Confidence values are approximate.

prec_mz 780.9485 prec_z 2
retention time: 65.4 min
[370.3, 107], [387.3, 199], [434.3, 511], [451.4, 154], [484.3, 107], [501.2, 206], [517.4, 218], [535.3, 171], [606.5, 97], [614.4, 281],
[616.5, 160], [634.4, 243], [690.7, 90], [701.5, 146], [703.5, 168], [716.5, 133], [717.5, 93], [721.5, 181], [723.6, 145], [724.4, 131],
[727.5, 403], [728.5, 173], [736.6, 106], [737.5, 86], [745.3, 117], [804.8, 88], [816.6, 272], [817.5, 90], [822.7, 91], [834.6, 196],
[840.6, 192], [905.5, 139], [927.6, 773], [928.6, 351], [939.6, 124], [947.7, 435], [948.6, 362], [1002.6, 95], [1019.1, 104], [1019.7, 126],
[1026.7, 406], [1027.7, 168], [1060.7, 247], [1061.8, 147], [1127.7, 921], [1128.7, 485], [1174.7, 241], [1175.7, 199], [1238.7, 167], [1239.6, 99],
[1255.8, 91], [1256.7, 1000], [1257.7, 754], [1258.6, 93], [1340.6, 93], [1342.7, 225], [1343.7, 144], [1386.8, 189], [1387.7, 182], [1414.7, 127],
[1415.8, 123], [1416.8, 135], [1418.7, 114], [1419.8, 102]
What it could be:
- (itraq8)-ETVSILLNPDR 99%
Mods: an iTRAQ 8-plex tag on the N-terminus; Molecular formula: C61[13C]7H117N18[15N]O22; Intensity explained: 61%; Backbone bonds with an ion: 9 of 10; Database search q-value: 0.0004; From protein: Transient receptor potential cation channel, subfamily C, member 4 associated protein (Trpc4ap, A6KI52); Precursor neutral mass: 1559.882 Da
Peak assignments: 387.3 y3 | 501.2 y4 | 614.4 y5 | 727.5 y6 | 840.6 y7 | 927.6 y8 | 1026.7 y9 | 1127.7 y10 | 434.3 b1 | 535.3 b2 | 634.4 b3 | 721.5 b4 | 834.6 b5 | 947.7 b6 | 1060.7 b7 | 1174.7 b8 | 1386.8 b10 | 370.3 y3-NH3 | 484.3 y4-NH3 | 517.4 b2-H2O | 616.5 b3-H2O | 703.5 b4-H2O | 816.6 b5-H2O | 606.5 a3 | 728.5 y6 M+1 | 817.5 b5-H2O M+1 | 928.6 y8 M+1 | 1027.7 y9 M+1 | 1061.8 b7 M+1 | 1128.7 y10 M+1 | 1175.7 b8 M+1 | 1387.7 b10 M+1

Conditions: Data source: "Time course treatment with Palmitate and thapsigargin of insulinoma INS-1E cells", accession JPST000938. The sample was taken from Rattus rattus. Sample details: material: INS-1E insulinoma cells; strain: INS-1E. The protease used was trypsin. Acquisition: CID on LTQ Orbitrap Velos. MS2 resolution: low (0.5 m/z tolerance).